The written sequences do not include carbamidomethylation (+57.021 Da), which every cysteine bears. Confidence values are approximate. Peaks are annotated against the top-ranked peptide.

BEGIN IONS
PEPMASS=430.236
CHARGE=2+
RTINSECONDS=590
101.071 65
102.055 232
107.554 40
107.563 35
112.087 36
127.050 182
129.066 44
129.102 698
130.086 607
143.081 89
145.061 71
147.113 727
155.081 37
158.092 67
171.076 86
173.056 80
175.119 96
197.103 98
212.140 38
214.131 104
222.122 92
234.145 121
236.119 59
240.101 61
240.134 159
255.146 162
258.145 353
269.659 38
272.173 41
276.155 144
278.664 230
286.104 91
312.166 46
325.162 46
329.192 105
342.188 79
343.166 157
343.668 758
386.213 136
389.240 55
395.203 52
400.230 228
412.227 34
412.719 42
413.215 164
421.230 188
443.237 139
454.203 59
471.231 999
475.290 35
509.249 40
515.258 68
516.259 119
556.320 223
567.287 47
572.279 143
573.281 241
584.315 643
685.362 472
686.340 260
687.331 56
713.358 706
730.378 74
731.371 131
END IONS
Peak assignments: y1 +K 147.113; y2 +E 276.155; y3 +L 389.240; b2 +GR 214.131; b3 +Q 342.188; b4 +E 471.231; b4^2 236.119; b5 +L 584.315; b6 +E 713.358; y1-H2O 129.102; y1-NH3 130.086; y2-H2O 258.145; b2-NH3 197.103; b3-NH3 325.162; b4-NH3 454.203; b5-NH3 567.287; a4 443.237; a5 556.320; a6 685.362; prec-H2O^2 421.230; imm Q 101.071; imm E 102.055; imm R-NH3 112.087
Plausible peptides:
#1 GRQELEK - 0.95
Monoisotopic mass: 858.4559 Da
Matched intensity: 59%
Bond coverage: 5 of 6
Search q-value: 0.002
Order not shown by the fragments: G1-R2

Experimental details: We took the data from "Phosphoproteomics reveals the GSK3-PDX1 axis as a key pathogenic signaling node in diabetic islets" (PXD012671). The study covers Homo sapiens and Mus musculus. Experimental condition: material: pancreatic islets. Digested with trypsin. Acquisition: HCD on Q Exactive.